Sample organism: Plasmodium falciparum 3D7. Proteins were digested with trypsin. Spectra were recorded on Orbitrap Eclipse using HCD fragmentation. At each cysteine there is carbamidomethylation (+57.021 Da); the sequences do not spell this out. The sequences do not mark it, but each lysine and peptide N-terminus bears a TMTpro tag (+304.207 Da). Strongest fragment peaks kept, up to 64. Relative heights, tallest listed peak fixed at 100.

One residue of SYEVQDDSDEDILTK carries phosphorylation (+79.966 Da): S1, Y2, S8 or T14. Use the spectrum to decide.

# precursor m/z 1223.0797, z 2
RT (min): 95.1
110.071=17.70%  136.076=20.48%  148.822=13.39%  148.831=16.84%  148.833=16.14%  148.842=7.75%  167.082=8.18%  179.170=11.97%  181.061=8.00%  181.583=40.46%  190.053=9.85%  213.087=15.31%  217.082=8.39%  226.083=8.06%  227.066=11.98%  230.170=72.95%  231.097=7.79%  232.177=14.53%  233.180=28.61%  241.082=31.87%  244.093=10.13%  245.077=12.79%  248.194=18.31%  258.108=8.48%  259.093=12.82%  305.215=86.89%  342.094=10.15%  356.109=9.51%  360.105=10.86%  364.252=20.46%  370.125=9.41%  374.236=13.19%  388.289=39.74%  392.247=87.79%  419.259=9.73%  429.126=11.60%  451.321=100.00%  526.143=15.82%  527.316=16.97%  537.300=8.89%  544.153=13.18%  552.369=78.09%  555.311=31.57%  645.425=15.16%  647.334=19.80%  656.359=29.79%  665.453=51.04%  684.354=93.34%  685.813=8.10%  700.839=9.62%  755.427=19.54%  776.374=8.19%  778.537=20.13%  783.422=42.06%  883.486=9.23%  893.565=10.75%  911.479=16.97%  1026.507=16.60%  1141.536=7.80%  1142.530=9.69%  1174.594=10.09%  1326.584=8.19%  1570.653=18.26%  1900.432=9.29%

The modification is on S8: SYEVQDDS(+79.97)DEDILTK. b2 at 555.311, b3 at 684.354 and b4 at 783.422 will fit S8 but will not fit Y2. Fits S8, not T14: y2 at 552.369, y3 at 665.453 and y4 at 778.537. There is a fit between b1 at 392.247, b3 at 684.354 and b4 at 783.422 and S8, and none between b1 at 392.247, b3 at 684.354 and b4 at 783.422 and S1.

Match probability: 99%
Peak annotations:
451.321 y1
552.369 y2
665.453 y3
778.537 y4
893.565 y5
392.247 b1
555.311 b2
684.354 b3
783.422 b4
911.479 b5
1026.507 b6
1141.536 b7
537.300 b2-H2O
364.252 a1
527.316 a2
656.359 a3
755.427 a4
883.486 a5
217.082 internal DE-CO
227.066 internal DE-H2O
244.093 internal QD
245.077 internal DE
342.094 internal DED-H2O
360.105 internal DED
136.076 imm(Y)
305.215 tag ion
1142.530 b7 iso1